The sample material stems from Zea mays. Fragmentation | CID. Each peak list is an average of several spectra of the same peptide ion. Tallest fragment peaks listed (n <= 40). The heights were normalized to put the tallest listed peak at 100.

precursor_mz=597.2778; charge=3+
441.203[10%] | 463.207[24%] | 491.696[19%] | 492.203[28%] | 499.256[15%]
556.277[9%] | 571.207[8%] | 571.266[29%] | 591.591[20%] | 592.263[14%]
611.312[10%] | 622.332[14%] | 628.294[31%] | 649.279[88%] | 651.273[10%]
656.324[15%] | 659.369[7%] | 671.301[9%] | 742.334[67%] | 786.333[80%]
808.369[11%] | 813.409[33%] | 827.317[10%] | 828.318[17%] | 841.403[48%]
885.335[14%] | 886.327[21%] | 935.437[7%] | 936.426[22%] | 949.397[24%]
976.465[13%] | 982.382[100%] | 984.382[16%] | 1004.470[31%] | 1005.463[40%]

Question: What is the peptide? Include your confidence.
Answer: RNEVENVYHWAC[Carbamidomethyl]GR
Assignment confidence: 99%

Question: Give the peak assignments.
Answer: 649.28 is y5; 786.33 is y6; 742.33 is b6; 841.40 is b7; 813.41 is a7; 628.29 is b5; 1004.47 is b8; 571.27 is b9++; 949.40 is y7; 463.21 is y4; 591.59 is precursor-NH3+++; 499.26 is b4; 976.47 is a8

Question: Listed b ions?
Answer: b4, b5, b6, b7, b8 and b9.

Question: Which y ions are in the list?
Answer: y4, y5, y6 and y7.

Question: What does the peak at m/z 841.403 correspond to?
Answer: The peak at m/z 841.403 is assigned to b7, which represents the first 7 residues (RNEVENV), charge 1+.